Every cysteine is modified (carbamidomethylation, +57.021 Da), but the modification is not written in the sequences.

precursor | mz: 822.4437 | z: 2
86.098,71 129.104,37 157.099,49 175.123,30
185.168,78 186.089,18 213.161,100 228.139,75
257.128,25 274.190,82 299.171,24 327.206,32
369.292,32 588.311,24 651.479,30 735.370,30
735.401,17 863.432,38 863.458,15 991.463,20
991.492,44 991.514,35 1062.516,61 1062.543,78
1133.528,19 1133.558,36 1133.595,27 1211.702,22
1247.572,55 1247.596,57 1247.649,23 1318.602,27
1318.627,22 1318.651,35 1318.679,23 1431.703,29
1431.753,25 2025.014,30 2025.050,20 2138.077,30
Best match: IVLANAAQQFAQDVR, probability 99%
PTMs: none | Elemental formula: C72H118N22O22 | Error: -3.8 ppm | Cleavages seen: 10 of 14 | Stretches of unproven order: I1-V2, A11-D13, V14-R15
Fragment assignments: 86.10 -> imm. L/I | 185.17 -> a2 | 186.09 -> internal-AN | 213.16 -> b2 | 274.19 -> y2 | 299.17 -> internal-LAN | 588.31 -> y5 | 735.37 -> y6 | 863.43 -> y7 | 991.49 -> y8 | 1062.54 -> y9 | 1133.56 -> y10 | 1247.60 -> y11 | 1318.65 -> y12 | 1431.75 -> y13

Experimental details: Sample from Streptomyces globisporus. Experimental condition: material: mycelium; setting: rhizosphere isolate of wild medicinal plants; medium: ISP-4 broth; time: 3 days growth; extract: intracellular proteins, tryptic digest. Proteolytic enzyme: trypsin. Mass spectrometer: TripleTOF 5600.